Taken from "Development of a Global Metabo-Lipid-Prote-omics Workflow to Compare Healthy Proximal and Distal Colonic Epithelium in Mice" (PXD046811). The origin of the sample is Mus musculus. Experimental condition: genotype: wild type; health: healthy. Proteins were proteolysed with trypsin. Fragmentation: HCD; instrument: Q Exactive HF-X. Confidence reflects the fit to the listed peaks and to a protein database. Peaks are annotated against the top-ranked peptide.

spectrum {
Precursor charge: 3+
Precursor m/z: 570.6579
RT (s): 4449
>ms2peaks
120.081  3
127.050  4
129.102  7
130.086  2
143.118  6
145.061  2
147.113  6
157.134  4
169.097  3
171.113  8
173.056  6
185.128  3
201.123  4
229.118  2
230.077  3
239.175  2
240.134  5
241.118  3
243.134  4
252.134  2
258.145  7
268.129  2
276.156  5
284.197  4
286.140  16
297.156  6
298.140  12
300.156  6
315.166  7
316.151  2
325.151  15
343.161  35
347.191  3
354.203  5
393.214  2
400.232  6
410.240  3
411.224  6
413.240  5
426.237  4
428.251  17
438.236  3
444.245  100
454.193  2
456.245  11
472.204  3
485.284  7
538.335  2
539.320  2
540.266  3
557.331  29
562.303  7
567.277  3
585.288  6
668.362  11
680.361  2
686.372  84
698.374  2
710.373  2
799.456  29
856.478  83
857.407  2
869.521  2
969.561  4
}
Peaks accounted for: 120.081 Imm-F, 129.102 y1-H2O, 130.086 y1-NH3, 147.113 y1, 258.145 y2-NH3, 538.335 y9(2+)
Match: [Acetyl]-STFEKPQIIVHIQK, uncertain, 60%; else something else, uncertain, 40%
Measured neutral mass: 1708.952 Da